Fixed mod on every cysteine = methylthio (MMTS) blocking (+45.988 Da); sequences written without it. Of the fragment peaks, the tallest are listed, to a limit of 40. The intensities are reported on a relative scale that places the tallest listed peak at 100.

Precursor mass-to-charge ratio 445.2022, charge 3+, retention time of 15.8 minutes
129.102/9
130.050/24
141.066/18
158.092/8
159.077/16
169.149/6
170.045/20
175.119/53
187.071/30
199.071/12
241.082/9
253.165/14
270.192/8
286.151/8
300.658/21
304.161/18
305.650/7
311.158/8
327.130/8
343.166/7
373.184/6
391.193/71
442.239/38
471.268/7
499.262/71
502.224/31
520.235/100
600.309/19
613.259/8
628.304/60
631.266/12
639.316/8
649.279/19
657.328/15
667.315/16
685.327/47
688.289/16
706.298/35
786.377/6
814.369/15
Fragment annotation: 520.235 (y4), 391.193 (y3), 499.262 (b5), 628.304 (b6), 175.119 (y1), 685.327 (b7), 442.239 (b4), 706.298 (y6), 502.224 (y4-H2O), 187.071 (int. GE), 649.279 (y5), 600.309 (a6), 304.161 (y2), 667.315 (b7-H2O), 159.077 (int. GE-CO), 688.289 (y6-H2O), 814.369 (b8), 657.328 (a7), 253.165 (b2-NH3), 631.266 (y5-H2O), 286.151 (y2-H2O), 270.192 (b2), 158.092 (y1-NH3), 343.166 (b7(2+)), 471.268 (a5), 305.650 (b6-H2O(2+)), 373.184 (y3-H2O), 786.377 (a8)
Proposed peptides: {"IRGDGEGEESER": "99%"}
Modified residues: none; Molecular formula: C51H84N18O24; Calculated mass: 1332.5906 Da; Cleavages seen: 9 of 11; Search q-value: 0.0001; Neutral mass: 1332.585 Da; Residues the ladder does not order: I1-R2, G3-D4

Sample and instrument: The sample originates from Marchantia polymorpha. Enzyme: trypsin. Fragmentation was carried out by HCD, with Orbitrap Exploris 480 as the instrument.